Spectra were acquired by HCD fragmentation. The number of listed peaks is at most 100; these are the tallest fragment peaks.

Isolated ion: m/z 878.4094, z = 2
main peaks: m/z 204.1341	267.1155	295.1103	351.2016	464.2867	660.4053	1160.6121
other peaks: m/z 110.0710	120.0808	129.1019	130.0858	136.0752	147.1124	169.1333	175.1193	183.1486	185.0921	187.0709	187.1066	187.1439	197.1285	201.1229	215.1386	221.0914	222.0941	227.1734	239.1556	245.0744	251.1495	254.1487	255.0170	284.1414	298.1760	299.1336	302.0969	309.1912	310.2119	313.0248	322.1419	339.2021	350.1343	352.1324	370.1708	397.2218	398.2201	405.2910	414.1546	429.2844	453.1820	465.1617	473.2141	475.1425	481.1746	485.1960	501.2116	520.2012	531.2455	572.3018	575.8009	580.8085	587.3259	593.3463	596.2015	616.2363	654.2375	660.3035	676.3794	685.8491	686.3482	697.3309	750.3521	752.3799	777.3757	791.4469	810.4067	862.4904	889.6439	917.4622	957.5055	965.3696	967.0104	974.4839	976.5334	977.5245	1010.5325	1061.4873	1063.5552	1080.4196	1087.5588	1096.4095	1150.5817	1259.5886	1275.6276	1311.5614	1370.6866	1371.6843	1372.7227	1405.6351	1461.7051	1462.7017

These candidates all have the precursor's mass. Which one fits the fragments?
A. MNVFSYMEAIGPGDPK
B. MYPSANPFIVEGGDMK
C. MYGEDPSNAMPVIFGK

Best fit: C

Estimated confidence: very high
Peak identities:
- 267.1155: a2
- 1160.6121: y11
- 660.4053: y6
- 351.2016: y3
- 295.1103: b2
- 204.1341: y2
- 464.2867: y4
- 791.4469: y7
- 352.1324: b3
- 465.1617: YGED internal
- 596.2015: b5
- 580.8085: y11²⁺
- 1275.6276: y12
- 302.0969: GED internal
- 976.5334: y9
- 862.4904: y8
- 129.1019: y1-H2O
- 1462.7017: y14+i
- 136.0752: immonium Y
- 1063.5552: y10
- 481.1746: b4
- 147.1124: y1
- 310.2119: PVI internal
- 370.1708: PSNA internal
- 965.3696: b9
- 501.2116: PSNAM internal
- 350.1343: YGE internal
- 1461.7051: y14
- 1096.4095: b10
- 197.1285: PV internal
- 221.0914: YG internal
- 120.0808: immonium F
- 185.0921: PS internal
- 187.0709: GE internal
- 299.1336: PSN internal
- 453.1820: a4
- 130.0858: y1-NH3
- 572.3018: y11-NH3²⁺
- 169.1333: PV-CO internal
- 245.0744: ED internal
- 187.1066: y2-NH3